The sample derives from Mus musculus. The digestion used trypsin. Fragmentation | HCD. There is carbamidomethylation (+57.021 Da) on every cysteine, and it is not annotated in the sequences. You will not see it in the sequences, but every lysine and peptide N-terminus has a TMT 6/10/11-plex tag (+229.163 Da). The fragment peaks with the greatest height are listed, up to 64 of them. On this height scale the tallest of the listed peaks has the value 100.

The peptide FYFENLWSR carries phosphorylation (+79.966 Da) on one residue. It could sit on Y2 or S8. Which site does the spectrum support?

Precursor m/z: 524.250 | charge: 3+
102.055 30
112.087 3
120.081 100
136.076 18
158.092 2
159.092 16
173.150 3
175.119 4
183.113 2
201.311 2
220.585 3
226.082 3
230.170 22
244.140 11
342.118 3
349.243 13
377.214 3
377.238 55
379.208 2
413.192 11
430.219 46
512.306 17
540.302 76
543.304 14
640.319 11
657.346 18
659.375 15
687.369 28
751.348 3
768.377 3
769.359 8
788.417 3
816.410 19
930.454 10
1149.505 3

With the modification at S8, the peptide reads FYFENLWS[+79.9663]R. Judged by b2 at 540.302, b3 at 687.369 and b4 at 816.410, the fit is to S8 and not to Y2.

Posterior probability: 0.99
Assignments: [(102.055, "E immonium"), (112.087, "R-17 immonium"), (120.081, "F immonium"), (136.076, "Y immonium"), (158.092, "y1-17"), (159.092, "W immonium"), (175.119, "y1"), (230.170, "whole tag"), (244.140, "y2-98"), (342.118, "y2"), (349.243, "a1"), (377.238, "b1"), (430.219, "y3-98"), (512.306, "a2"), (540.302, "b2"), (543.304, "y4-98"), (657.346, "y5-98"), (659.375, "a3"), (687.369, "b3"), (788.417, "a4"), (816.410, "b4"), (930.454, "b5")]